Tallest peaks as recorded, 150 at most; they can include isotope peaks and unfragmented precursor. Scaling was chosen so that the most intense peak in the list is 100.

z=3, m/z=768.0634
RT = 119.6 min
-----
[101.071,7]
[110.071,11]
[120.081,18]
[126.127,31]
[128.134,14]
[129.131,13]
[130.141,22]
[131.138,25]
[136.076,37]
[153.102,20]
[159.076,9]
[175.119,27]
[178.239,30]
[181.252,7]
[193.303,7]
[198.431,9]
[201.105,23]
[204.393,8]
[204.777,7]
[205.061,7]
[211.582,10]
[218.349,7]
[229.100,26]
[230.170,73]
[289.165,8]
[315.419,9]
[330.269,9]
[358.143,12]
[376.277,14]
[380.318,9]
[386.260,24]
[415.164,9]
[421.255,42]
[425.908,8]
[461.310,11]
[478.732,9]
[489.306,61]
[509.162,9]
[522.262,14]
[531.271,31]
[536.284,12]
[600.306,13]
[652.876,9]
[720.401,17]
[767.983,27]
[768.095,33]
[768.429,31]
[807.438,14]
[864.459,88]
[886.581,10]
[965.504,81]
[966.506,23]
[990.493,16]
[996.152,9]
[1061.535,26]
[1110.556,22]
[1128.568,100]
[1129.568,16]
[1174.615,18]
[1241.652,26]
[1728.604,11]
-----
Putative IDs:
  MK[+229.1629]PMEGSALYTGSALDFVR | almost certain, 99%
Modifications: a TMT 6/10/11-plex tag on K2
Calculated monoisotopic mass: 2301.1700 Da
Share of listed intensity explained: 72%
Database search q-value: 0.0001
Source protein: Collagen type VI alpha 3 chain (COL6A3, A0ABI7X184)
Measured neutral mass: 2301.168 Da
Fragment assignments: 175.119 = y1, 421.255 = y3, 536.284 = y4, 720.401 = y6, 807.438 = y7, 864.459 = y8, 965.504 = y9, 1128.568 = y10, 1241.652 = y11, 489.306 = b2, 990.493 = b7, 1061.535 = b8, 531.271 = b8 2+, 1174.615 = b9, 1110.556 = y10-H2O, 522.262 = b8-H2O 2+, 461.310 = a2, 159.076 = int. SA, 201.105 = int. PM-CO, 229.100 = int. PM, 358.143 = int. PME, 415.164 = int. PMEG, 120.081 = F immonium, 136.076 = Y immonium, 230.170 = cleaved tag, 126.127 = tag reporter, 128.134 = tag reporter, 129.131 = tag reporter, 130.141 = tag reporter, 131.138 = tag reporter, 966.506 = y9 iso1, 1129.568 = y10 iso1

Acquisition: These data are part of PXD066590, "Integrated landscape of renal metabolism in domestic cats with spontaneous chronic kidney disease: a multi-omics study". Sample: Felis catus. Experimental condition: material: kidney medulla. Cleaved with trypsin. Instrument for these spectra: Orbitrap Fusion Lumos.